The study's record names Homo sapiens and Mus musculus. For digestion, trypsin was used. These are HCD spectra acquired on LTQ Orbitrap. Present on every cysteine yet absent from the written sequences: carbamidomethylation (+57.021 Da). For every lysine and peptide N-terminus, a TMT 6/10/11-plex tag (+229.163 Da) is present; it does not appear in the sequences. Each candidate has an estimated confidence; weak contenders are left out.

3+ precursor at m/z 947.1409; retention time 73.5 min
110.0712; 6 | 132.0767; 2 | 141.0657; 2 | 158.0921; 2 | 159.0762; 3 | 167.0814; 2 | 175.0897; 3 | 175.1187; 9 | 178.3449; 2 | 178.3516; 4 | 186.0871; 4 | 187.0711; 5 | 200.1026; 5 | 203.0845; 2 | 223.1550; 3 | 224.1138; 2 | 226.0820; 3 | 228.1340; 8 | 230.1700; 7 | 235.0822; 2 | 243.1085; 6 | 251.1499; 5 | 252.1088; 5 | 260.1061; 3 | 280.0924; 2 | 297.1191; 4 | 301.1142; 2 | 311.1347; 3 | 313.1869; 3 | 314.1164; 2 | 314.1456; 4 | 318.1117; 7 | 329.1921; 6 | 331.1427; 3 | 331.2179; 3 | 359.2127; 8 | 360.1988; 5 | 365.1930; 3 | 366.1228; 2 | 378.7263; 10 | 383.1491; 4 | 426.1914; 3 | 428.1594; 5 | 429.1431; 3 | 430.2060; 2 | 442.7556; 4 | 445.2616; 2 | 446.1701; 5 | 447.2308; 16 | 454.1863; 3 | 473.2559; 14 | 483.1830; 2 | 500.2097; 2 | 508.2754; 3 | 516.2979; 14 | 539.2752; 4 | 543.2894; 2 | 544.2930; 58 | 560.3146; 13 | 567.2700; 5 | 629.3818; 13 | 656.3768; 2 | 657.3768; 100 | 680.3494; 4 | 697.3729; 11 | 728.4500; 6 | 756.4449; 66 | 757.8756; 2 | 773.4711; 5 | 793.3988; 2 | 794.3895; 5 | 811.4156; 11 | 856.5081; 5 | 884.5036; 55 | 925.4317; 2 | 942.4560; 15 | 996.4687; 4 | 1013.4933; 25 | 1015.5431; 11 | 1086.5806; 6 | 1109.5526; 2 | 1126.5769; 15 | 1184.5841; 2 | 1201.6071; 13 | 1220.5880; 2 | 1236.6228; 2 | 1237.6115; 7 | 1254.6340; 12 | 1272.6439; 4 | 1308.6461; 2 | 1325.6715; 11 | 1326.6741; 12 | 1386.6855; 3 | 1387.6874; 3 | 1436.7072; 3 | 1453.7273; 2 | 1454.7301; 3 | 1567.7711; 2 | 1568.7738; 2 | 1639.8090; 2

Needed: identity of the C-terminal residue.
Arginine (R)

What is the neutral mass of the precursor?
Subtract 1.00728 from the m/z and multiply the result by 3: 2838.401 Da.

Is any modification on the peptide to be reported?
The answer is no.

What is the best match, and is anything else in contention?
1. ENALVQMADANQAQLAMNHLSGQR	99%

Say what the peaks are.
110.0712 → immonium H
158.0921 → y1-NH3
159.0762 → int AD-CO
175.0897 → int MA-CO
175.1187 → y1
186.0871 → int NA
187.0711 → int AD
200.1026 → int QA
203.0845 → int MA
223.1550 → int HL-CO
224.1138 → int NH-CO
228.1340 → int VQ
230.1700 → whole tag
243.1085 → int NQ
251.1499 → int HL
252.1088 → int NH
260.1061 → int QM
301.1142 → int DAN
313.1869 → int AQL
314.1456 → int ANQ
318.1117 → int MAD
331.1427 → int QMA
331.2179 → a1
359.2127 → b1
360.1988 → y3
365.1930 → int NHL
383.1491 → int MNH
430.2060 → y4-NH3
445.2616 → a2
446.1701 → int QMAD
447.2308 → y4
454.1863 → int AMNH
473.2559 → b2
516.2979 → a3
543.2894 → y5-NH3
544.2930 → b3
560.3146 → y5
629.3818 → a4
657.3768 → b4
680.3494 → y6-NH3
697.3729 → y6
728.4500 → a5
756.4449 → b5
793.3988 → y7-H2O
794.3895 → y7-NH3
811.4156 → y7
856.5081 → a6
884.5036 → b6
925.4317 → y8-NH3
942.4560 → y8
996.4687 → y9-NH3
1013.4933 → y9
1015.5431 → b7
1086.5806 → b8
1109.5526 → y10-NH3
1126.5769 → y10
1184.5841 → b9-NH3
1201.6071 → b9
1236.6228 → y11-H2O
1237.6115 → y11-NH3
1254.6340 → y11
1272.6439 → b10
1308.6461 → y12-NH3
1325.6715 → y12
1326.6741 → y12 isotope
1386.6855 → b11
1387.6874 → b11 isotope
1436.7072 → y13-NH3
1453.7273 → y13
1454.7301 → y13 isotope
1567.7711 → y14
1568.7738 → y14 isotope

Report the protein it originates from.
Polypyrimidine tract-binding protein 3 (PTBP3, O95758, Homo sapiens), residues 396 to 419.

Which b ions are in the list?
b1, b2, b3, b4, b5, b6, b7, b8, b9, b10 and b11.